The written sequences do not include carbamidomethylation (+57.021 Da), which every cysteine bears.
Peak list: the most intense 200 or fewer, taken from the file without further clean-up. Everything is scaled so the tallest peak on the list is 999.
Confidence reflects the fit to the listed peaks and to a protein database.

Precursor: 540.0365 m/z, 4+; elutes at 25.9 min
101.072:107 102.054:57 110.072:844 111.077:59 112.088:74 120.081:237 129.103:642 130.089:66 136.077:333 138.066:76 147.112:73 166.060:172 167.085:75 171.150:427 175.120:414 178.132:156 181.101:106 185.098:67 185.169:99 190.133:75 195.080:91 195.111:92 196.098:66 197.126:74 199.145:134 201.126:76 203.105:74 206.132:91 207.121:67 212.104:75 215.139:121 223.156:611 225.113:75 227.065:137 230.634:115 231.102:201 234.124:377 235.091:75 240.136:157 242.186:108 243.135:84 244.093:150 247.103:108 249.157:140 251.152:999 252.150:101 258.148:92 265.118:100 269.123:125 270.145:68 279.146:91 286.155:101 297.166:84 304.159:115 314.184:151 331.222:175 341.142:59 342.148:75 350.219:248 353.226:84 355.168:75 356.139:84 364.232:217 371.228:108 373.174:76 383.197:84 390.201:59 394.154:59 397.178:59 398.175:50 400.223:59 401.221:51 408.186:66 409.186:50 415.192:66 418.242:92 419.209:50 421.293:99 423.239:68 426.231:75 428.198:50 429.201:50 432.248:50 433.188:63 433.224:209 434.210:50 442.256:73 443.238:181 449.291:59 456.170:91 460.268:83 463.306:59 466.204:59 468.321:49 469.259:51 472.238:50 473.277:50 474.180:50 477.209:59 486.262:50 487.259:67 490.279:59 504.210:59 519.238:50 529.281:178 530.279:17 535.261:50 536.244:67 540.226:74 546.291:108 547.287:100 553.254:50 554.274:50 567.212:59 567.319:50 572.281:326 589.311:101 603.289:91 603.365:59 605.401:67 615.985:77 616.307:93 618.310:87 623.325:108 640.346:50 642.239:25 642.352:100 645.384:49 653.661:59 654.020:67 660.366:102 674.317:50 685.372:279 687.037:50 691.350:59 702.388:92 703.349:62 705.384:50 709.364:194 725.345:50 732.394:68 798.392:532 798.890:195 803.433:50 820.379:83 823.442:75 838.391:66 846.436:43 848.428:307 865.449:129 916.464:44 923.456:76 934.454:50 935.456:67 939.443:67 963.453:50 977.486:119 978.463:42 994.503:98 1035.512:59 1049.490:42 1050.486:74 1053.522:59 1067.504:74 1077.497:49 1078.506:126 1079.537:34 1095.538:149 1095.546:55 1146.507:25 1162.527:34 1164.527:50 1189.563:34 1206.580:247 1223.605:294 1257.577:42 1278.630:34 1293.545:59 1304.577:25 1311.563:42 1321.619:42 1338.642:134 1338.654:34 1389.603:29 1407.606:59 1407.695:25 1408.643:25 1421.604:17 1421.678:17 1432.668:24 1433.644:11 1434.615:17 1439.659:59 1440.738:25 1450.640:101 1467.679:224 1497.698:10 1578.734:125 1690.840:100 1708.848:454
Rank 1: VVLHLKEDQTEYLEERR
ID confidence: 99%
Calculated mass: 2156.1226 Da | Mass error: -2.6 ppm | Matched intensity: 50% | Cleavages seen: 15 of 16 | Protein match: Heat shock protein HSP 90-alpha (HSP90AA1, P30946) | Position in protein: 186-202 | Organism: Oryctolagus cuniculus | Observed mass: 2156.117 Da
Fragment assignments: 101.072: imm. Q; 102.054: imm. E; 110.072: imm. H; 111.077: y2(3+); 112.088: imm. R-NH3; 136.077: imm. Y; 171.150: a2; 175.120: y1; 199.145: b2; 215.139: internal LE-CO; 223.156: internal LH-CO; 230.634: y3(2+); 240.136: internal KE-H2O; 242.186: internal LK; 243.135: internal LE; 244.093: internal DQ; 251.152: internal LH; 258.148: internal KE; 286.155: y4-H2O(2+); 331.222: y2; 350.219: internal VLH; 371.228: internal LKE; 373.174: internal KED; 415.192: internal EER; 421.293: a4; 433.224: y6(2+); 442.256: y3-H2O; 443.238: y3-NH3; 449.291: b4; 460.268: y3; 463.306: internal VLHL; 572.281: y4-NH3; 589.311: y4; 603.289: y9-H2O(2+); 615.985: y14(3+); 653.661: y15(3+); 685.372: y5-NH3; 702.388: y5; 725.345: y11-H2O(2+); 798.392: y12(2+); 798.890: y12(2+) isotope; 846.436: y13-NH3(2+); 848.428: y6-NH3; 865.449: y6; 923.456: y14(2+); 977.486: y7-NH3; 994.503: y7; 1078.506: y8-NH3; 1095.538: y8; 1206.580: y9-NH3; 1223.605: y9; 1321.619: y10-NH3; 1338.642: y10; 1450.640: y11-NH3; 1467.679: y11; 1578.734: y12-NH3; 1690.840: y13-H2O; 1708.848: y13

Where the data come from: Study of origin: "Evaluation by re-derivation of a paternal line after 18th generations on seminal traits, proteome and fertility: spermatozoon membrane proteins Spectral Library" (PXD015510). The sample is from Oryctolagus cuniculus cuniculus. The study asks whether 18 generations of selection for daily growth in a paternal rabbit line changed seminal traits, seminal plasma and sperm proteome, and fertility, comparing two groups re-derived from vitrified embryos. This dataset is the spectral library for spermatozoon membrane proteins, built from a pool of all membrane samples. Peptides were produced with trypsin as the protease. The data come from TripleTOF 5600.